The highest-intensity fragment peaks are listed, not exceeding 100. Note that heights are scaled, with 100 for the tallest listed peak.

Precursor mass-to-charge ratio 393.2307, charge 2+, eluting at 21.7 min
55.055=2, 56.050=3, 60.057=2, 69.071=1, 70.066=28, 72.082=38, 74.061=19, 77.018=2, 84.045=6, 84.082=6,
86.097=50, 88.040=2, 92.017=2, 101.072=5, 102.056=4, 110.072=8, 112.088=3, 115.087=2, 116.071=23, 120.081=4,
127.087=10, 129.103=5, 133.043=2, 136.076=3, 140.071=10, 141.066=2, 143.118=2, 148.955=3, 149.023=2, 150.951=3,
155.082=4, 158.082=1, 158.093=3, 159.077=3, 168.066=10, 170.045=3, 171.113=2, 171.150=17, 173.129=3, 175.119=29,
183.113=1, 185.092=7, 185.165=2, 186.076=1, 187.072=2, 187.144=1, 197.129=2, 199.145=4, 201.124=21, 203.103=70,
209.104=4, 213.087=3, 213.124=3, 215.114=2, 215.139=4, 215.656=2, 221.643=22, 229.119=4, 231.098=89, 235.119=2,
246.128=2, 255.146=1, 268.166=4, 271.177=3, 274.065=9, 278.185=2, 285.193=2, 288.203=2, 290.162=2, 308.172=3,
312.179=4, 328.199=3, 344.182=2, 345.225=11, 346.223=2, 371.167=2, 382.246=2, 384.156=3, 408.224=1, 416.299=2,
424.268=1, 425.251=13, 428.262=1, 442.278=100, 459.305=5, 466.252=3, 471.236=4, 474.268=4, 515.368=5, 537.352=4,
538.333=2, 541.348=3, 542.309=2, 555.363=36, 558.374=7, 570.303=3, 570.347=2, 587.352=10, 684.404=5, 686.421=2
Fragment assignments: {"y1": 175.119, "y2": 288.203, "y3": 345.225, "y4": 442.278, "y4++": 221.643, "y5": 555.363, "y5++": 278.185, "y6": 684.404, "b2": 231.098, "b3": 344.182, "y1-NH3": 158.093, "y2-NH3": 271.177, "y3-NH3": 328.199, "y4-H2O": 424.268, "y4-NH3": 425.251, "y5-NH3": 538.333, "b2-H2O": 213.087, "a1": 74.061, "a2": 203.103, "internal PG-CO": 127.087, "internal GI-CO": 143.118, "internal PG": 155.082, "internal GI": 171.113, "internal LPG": 268.166, "immonium P": 70.066, "immonium E-H2O": 84.045, "immonium L/I": 86.097, "immonium E": 102.056, "immonium R-NH3": 112.088}
ID: TELPGIR
Posterior probability: 99%
Elemental formula: C34H60N10O11 | Error: +3.2 ppm | Intensity explained: 62% | Cleavages seen: 6 of 6 | Precursor neutral mass: 784.447 Da

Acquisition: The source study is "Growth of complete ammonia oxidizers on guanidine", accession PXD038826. Organism of origin: Candidatus Nitrospira inopinata. Cleaved with trypsin. Instrument and fragmentation method: Q Exactive HF, HCD.